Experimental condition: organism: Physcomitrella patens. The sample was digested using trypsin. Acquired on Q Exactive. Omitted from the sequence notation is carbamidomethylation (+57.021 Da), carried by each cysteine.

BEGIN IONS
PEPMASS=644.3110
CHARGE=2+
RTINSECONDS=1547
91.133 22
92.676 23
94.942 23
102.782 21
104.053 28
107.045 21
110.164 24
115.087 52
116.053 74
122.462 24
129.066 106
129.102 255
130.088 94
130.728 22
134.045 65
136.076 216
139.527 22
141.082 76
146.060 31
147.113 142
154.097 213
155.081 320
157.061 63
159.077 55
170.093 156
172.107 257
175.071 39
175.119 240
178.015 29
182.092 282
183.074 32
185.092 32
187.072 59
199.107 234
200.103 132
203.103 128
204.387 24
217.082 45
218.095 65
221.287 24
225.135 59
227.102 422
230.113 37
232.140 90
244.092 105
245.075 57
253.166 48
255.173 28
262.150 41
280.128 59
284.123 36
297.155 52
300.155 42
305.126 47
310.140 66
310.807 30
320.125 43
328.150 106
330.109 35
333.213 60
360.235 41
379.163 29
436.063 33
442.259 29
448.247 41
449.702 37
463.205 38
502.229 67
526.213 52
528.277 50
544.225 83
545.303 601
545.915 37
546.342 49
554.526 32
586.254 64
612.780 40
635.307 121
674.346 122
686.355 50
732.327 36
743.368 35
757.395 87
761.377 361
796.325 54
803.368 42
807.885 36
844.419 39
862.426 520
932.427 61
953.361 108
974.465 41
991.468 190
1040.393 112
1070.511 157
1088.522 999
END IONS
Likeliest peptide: QAPETSEPSVSR (0.99)
Modifications: none
Calculated monoisotopic mass: 1286.6103 Da
Precursor mass error: -2.2 ppm
From protein: Dihydrolipoamide acetyltransferase component of pyruvate dehydrogenase complex (LOC112284286, A0A2K1K9P5)
Residues: 289-300
Precursor neutral mass: 1286.607 Da
Annotation: 172.107 -> a2; 175.119 -> y1; 182.092 -> b2-H2O; 183.074 -> b2-NH3; 185.092 -> int PS; 199.107 -> int PE-CO; 200.103 -> b2; 217.082 -> int SE; 227.102 -> int PE; 262.150 -> y2; 280.128 -> b3-NH3; 297.155 -> b3; 310.140 -> int PET-H2O; 328.150 -> int PET; 448.247 -> y4; 528.277 -> y5-NH3; 544.225 -> int PETSE; 545.303 -> y5; 635.307 -> parent-H2O++; 674.346 -> y6; 743.368 -> y7-H2O; 761.377 -> y7; 844.419 -> y8-H2O; 862.426 -> y8; 991.468 -> y9; 1070.511 -> y10-H2O; 1088.522 -> y10